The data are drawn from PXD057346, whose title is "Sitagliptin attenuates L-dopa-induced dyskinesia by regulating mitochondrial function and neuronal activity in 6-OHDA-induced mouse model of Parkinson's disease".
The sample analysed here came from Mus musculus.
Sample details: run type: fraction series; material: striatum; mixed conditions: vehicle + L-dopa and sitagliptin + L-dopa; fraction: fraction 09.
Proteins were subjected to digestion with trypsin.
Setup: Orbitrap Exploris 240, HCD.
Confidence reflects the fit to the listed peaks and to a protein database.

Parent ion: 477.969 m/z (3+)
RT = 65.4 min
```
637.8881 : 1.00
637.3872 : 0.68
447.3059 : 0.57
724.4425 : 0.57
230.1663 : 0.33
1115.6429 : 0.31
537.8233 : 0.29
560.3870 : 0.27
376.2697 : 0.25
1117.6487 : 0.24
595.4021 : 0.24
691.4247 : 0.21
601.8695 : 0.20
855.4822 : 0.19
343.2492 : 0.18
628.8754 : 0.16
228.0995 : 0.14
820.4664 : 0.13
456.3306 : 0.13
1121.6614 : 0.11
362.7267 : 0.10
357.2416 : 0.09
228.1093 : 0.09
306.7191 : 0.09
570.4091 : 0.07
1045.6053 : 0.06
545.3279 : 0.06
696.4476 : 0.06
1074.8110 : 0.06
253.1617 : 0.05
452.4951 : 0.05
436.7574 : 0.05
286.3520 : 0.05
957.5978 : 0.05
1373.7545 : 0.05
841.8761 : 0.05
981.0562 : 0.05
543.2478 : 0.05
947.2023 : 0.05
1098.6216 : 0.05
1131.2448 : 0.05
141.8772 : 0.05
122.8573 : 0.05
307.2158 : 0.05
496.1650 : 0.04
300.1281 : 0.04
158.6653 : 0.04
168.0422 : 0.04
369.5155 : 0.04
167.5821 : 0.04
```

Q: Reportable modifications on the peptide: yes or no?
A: Yes. The peptide carries the following: a TMT 6/10/11-plex tag on the N-terminus and a TMT 6/10/11-plex tag on K8.

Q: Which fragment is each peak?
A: [(376.2697, "y1"), (447.3059, "y2"), (560.3870, "y3"), (691.4247, "y4"), (820.4664, "y5"), (545.3279, "y7++"), (343.2492, "b1"), (456.3306, "b2"), (306.7191, "b3++"), (436.7574, "b5++"), (595.4021, "b3-NH3"), (724.4425, "b4-NH3"), (362.7267, "b4-NH3++"), (855.4822, "b5-NH3"), (230.1663, "cleaved tag")]

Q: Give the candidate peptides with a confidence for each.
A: [+229.1629]-LLREMLAK[+229.1629], 99%

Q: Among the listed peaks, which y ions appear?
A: y1, y2, y3, y4, y5 and y7.

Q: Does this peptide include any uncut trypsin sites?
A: After R3; 1 in total.